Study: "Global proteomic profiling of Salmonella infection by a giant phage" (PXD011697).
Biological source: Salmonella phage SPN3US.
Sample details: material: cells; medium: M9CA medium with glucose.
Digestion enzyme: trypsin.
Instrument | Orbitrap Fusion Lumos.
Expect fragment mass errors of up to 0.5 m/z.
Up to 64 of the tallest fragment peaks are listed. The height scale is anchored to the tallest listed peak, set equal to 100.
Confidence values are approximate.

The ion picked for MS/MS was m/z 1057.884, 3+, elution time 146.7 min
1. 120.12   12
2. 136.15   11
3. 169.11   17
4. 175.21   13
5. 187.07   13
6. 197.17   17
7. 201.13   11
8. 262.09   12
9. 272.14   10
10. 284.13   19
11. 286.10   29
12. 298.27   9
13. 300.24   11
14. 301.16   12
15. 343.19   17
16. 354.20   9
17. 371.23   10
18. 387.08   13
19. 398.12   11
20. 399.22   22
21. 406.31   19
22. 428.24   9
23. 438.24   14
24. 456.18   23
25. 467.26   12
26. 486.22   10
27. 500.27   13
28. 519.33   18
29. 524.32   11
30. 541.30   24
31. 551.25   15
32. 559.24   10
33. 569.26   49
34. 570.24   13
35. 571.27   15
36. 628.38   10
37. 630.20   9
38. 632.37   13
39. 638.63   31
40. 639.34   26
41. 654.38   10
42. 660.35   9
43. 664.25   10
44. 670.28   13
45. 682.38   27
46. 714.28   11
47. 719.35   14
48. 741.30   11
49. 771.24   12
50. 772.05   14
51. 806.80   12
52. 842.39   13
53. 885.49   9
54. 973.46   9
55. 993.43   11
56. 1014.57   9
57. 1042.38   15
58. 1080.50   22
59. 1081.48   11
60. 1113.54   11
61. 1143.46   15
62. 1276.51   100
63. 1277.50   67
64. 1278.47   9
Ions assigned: 175.21: y1, 286.10: b3, 301.16: y3-18, 371.23: a4, 399.22: b4, 406.31: y4, 428.24: a5, 438.24: b5-18, 456.18: b5, 519.33: y5, 551.25: b6-18, 569.26: b6, 570.24: b6 isotope, 632.37: y6, 638.63: y12^2, 654.38: a7, 682.38: b7, 719.35: y7, 806.80: b16^2 or y16-18^2, 842.39: b8, 973.46: y19^2, 993.43: y9, 1014.57: a10, 1080.50: y10, 1081.48: y10 isotope, 1113.54: b11, 1276.51: y12, 1277.50: y12 isotope
Proposed peptide: GDILGLLC[Carbamidomethyl]SLALDAEAVAIPVSC[Carbamidomethyl]NSIISSGR (confidence 99%)
PTMs: carbamidomethylation on C8 and carbamidomethylation on C23; Calculated mass: 3170.6315 Da